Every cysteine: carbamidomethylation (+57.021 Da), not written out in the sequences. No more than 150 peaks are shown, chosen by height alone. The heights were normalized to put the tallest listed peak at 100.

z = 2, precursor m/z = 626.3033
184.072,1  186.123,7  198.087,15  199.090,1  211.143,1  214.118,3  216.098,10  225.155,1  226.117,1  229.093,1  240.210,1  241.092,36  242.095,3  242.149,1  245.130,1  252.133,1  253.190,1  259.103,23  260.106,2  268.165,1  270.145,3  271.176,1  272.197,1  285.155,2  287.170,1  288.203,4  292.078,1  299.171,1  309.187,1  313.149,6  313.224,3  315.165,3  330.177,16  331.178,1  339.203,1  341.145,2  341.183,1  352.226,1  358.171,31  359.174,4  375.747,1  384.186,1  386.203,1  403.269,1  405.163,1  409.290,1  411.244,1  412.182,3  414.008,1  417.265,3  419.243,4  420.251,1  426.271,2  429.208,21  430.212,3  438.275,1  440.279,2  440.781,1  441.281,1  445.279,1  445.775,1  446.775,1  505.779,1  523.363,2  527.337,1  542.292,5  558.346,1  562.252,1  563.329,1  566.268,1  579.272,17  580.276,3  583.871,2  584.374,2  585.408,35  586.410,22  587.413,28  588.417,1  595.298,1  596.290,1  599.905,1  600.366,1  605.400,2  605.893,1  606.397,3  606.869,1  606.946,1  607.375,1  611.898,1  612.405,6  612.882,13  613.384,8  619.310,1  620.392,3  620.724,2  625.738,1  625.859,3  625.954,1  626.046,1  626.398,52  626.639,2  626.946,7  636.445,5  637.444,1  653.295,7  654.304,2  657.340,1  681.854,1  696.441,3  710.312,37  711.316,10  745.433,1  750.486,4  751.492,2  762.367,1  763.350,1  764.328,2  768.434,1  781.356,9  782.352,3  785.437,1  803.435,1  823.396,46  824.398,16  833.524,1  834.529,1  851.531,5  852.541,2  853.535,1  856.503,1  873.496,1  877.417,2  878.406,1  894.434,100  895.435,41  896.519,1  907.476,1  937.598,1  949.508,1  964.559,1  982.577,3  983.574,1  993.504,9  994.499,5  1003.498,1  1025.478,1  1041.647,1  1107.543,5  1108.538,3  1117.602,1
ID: [Carbamyl]-TNVALMCMLR
Reliability: 99%
PTMs: carbamylation on the N-terminus
Source protein: U5 small nuclear ribonucleoprotein 200 kDa helicase (SNRNP200, O75643)
Location: 510-519
Precursor neutral mass: 1250.592 Da
Labelled peaks: 288.203 (y2), 419.243 (y3), 579.272 (y4), 710.312 (y5), 823.396 (y6), 894.434 (y7), 993.504 (y8), 1107.543 (y9), 259.103 (b2), 358.171 (b3), 429.208 (b4), 542.292 (b5), 271.176 (y2-NH3), 562.252 (y4-NH3), 241.092 (b2-H2O), 341.145 (b3-NH3), 412.182 (b4-NH3), 330.177 (a3), 186.123 (int NV-CO), 214.118 (int NV), 245.130 (int LM), 285.155 (int NVA), 292.078 (int MC), 405.163 (int LMC), 242.095 (b2-H2O iso1), 260.106 (b2 iso1), 331.178 (a3 iso1), 359.174 (b3 iso1), 430.212 (b4 iso1), 580.276 (y4 iso1), 711.316 (y5 iso1), 824.398 (y6 iso1), 895.435 (y7 iso1), 994.499 (y8 iso1), 1108.538 (y9 iso1)

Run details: The biological source of the sample is Homo sapiens. The sample: strain: BT-474; material: cultured breast cancer cells; extract: full proteome, hydrophilic strong anion exchange fractionation; fraction: 1. The digestion used trypsin. Ions fragmented via HCD.